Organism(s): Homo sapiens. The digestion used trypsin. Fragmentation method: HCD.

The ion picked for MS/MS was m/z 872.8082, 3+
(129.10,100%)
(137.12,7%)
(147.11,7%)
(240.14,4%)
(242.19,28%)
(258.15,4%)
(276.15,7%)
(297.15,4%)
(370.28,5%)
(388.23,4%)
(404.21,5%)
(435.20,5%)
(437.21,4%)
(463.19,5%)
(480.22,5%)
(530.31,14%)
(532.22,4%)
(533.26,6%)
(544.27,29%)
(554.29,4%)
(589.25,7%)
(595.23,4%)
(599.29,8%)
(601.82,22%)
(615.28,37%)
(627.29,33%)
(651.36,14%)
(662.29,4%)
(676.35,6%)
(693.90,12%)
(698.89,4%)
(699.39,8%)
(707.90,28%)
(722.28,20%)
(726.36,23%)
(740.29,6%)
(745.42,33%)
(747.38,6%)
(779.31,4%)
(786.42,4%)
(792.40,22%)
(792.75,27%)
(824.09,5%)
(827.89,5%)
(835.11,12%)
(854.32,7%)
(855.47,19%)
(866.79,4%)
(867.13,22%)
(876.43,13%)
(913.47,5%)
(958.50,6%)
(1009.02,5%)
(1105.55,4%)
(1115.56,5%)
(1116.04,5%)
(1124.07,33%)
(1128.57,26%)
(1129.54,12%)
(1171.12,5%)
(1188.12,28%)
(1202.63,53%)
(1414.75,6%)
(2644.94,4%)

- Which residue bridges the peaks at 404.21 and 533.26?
  The distance between the peaks is 129.05, which fits the residue mass of glutamate (E), 129.04.

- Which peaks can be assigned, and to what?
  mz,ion
147.11,y1 +K
276.15,y2 +E
404.21,y3 +Q
533.26,y4 +E
747.38,y6 +TI
876.43,y7 +E
1202.63,y10 +PTK
601.82,y10²⁺
958.50,y16²⁺
1009.02,y17²⁺ +T
1124.07,y19²⁺ +TE
1188.12,y20²⁺ +K
835.11,y21³⁺ +K
242.19,b2 +LK
370.28,b3 +K
651.36,b11²⁺
707.90,b12²⁺ +L
129.10,y1-H2O
258.15,y2-H2O
1115.56,y19-NH3²⁺
698.89,b12-H2O²⁺
699.39,b12-NH3²⁺
867.13,p-NH3³⁺

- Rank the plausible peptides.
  {"LKKTETQEKNTLPTKETIEQEK": "99%"}